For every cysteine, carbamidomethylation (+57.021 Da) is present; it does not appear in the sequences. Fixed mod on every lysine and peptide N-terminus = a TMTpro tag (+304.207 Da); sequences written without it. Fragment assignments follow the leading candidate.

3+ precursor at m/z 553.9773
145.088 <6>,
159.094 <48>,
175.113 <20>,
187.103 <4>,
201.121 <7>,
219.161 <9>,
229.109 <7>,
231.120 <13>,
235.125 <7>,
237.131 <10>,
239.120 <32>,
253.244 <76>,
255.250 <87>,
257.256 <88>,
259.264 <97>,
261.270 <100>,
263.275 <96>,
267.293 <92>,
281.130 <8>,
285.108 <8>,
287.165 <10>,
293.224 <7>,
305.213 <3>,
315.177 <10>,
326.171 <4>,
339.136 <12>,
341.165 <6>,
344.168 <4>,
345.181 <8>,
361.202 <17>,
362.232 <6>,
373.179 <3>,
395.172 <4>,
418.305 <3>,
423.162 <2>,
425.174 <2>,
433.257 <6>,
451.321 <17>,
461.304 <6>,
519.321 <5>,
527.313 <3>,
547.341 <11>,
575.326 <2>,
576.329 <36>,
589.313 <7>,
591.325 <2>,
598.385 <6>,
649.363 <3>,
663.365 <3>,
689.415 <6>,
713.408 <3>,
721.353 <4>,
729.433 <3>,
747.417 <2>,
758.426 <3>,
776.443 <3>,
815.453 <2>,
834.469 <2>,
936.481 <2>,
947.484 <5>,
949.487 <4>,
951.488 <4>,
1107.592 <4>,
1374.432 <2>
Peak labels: y(1) (451.321), y(2) (598.385), y(3) (713.408), b(1) (362.232), b(2) (461.304), b(3) (576.329), b(4) (689.415), b(5) (776.443), b(5)-H2O (758.426), b(6)-H2O (815.453), intact tag (305.213)
Match: GVDLSGNDFK, probability 90%
Mods: only the fixed ones
Monoisotopic mass: 1658.9125 Da
Error: -1.5 ppm
Matched intensity: 8%
Cleavages seen: 8 of 9

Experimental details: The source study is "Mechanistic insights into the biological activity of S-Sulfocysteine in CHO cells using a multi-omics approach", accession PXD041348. Sample from Cricetulus griseus. The enzyme used for digestion was trypsin. Instrument of acquisition: timsTOF Pro.